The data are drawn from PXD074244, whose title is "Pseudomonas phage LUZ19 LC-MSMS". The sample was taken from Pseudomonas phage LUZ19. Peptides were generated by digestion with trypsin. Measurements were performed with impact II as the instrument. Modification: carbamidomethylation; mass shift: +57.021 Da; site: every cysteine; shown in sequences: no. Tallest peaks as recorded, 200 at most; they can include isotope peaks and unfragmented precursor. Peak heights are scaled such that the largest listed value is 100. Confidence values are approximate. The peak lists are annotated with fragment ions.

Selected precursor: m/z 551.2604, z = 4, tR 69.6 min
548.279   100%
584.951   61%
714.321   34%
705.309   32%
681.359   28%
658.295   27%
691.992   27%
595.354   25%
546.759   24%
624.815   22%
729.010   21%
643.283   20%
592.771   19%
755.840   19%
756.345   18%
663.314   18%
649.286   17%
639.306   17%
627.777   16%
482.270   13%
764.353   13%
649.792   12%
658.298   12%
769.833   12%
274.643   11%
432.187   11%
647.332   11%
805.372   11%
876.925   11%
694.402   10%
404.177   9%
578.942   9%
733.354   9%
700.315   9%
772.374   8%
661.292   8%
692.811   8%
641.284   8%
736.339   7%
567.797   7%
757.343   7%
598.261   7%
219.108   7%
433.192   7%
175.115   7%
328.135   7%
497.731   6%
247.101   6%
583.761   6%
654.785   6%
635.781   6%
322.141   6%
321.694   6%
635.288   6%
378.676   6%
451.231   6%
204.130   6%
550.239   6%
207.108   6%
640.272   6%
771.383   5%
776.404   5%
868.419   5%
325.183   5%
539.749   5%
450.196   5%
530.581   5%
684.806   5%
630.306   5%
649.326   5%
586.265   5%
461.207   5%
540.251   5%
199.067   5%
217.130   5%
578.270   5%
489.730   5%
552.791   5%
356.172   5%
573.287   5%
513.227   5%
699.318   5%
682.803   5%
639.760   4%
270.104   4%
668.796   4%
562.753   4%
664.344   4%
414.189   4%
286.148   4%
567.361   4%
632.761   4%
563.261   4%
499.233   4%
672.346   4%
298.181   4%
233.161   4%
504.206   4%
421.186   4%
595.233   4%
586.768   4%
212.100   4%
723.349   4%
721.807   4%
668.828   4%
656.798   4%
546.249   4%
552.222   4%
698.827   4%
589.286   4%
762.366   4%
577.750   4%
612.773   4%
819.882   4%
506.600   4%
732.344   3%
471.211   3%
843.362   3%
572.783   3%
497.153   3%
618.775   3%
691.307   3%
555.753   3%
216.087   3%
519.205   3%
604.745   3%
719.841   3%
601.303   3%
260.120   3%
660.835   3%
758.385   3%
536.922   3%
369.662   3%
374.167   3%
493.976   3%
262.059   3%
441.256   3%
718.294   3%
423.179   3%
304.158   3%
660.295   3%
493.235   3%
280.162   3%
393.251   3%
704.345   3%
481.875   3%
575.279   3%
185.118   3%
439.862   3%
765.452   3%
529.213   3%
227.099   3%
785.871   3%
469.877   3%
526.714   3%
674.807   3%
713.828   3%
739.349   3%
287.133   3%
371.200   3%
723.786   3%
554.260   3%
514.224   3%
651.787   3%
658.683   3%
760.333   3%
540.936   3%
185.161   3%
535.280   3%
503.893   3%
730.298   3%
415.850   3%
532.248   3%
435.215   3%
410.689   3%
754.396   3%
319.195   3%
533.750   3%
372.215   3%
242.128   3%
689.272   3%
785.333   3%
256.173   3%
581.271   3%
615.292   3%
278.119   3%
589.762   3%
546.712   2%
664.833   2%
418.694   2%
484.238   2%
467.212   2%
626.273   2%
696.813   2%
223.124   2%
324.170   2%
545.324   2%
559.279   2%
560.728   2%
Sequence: no confident match
Neutral mass: 2201.012 Da